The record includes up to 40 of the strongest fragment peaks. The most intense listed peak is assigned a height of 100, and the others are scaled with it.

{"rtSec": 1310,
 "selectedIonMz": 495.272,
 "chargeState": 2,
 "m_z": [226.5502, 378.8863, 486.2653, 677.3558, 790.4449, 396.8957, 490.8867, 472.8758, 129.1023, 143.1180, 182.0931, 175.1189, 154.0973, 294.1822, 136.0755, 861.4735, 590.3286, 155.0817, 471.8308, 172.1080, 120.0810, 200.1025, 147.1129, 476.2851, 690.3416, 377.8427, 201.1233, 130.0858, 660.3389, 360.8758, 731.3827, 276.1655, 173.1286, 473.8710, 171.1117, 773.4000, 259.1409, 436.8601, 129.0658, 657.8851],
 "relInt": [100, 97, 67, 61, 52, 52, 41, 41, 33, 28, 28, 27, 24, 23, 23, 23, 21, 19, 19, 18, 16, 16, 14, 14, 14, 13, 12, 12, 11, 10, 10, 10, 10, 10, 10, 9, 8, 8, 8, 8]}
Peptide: QALSNSLTR
Estimated confidence: 0.99
Other candidates: none in contention
Modified residues: none
Molecular formula: C40H72N14O15
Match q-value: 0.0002
Order not shown by the fragments: S6-L7
Fragment matches: 172.1080 = a2, 175.1189 = y1, 182.0931 = b2-18, 200.1025 = b2, 259.1409 = y2-17, 276.1655 = y2, 476.2851 = y4, 486.2653 = parent-18(2+), 590.3286 = y5, 660.3389 = y6-17, 677.3558 = y6, 773.4000 = y7-17, 790.4449 = y7, 861.4735 = y8

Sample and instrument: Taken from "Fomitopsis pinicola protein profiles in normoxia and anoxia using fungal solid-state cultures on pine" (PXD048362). The sample was prepared from Fomitopsis pinicola. The proteins had been digested by trypsin. These spectra were measured on Orbitrap Exploris 480.